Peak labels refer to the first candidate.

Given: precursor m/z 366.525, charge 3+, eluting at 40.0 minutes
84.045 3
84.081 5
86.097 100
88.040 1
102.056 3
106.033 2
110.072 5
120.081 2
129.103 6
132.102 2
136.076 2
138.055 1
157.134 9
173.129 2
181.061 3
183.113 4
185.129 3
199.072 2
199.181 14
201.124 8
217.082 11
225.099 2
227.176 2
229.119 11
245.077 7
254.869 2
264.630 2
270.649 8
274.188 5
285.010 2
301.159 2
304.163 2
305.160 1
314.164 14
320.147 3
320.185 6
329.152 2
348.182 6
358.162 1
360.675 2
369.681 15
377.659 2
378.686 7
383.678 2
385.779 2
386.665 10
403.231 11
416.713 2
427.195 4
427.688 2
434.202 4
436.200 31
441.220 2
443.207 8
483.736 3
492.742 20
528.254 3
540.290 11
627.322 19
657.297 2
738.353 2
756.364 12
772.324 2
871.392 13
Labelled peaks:
y2 +RV: 274.188
y3 +E: 403.231
y4 +H: 540.290
y4²⁺: 270.649
y5 +S: 627.322
y5²⁺: 314.164
y6 +E: 756.364
y6²⁺: 378.686
y7 +D: 871.392
y7²⁺: 436.200
y8²⁺ +L: 492.742
b2 +IL: 227.176
y5-H2O²⁺: 305.160
y6-H2O: 738.353
y6-H2O²⁺: 369.681
y7-H2O²⁺: 427.195
y7-NH3²⁺: 427.688
y8-H2O²⁺: 483.736
a2: 199.181
internal ES-H2O: 199.072
internal LD-CO: 201.124
internal ES: 217.082
internal SH: 225.099
internal LD: 229.119
internal DE: 245.077
internal LDE: 358.162
Imm-E-H2O: 84.045
Imm-L/I: 86.097
Imm-D: 88.040
Imm-E: 102.056
Imm-H: 110.072
Putative peptide: ILDESHERV (99%)
Elemental formula: C46H76N14O17
Calculated mass: 1096.5513 Da
Matched intensity: 76%
Cleavages seen: 7 of 8
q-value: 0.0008
Species: Homo sapiens

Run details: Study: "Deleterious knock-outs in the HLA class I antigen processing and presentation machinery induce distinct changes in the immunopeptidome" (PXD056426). The sample was obtained from Homo sapiens. Sample details: strain: HAP1; material: cultured cells; extract: HLA class I immunopeptides (W6/32 immunoprecipitation). No protease was added before measurement. The instrument was Q Exactive HF, and the fragmentation method was HCD.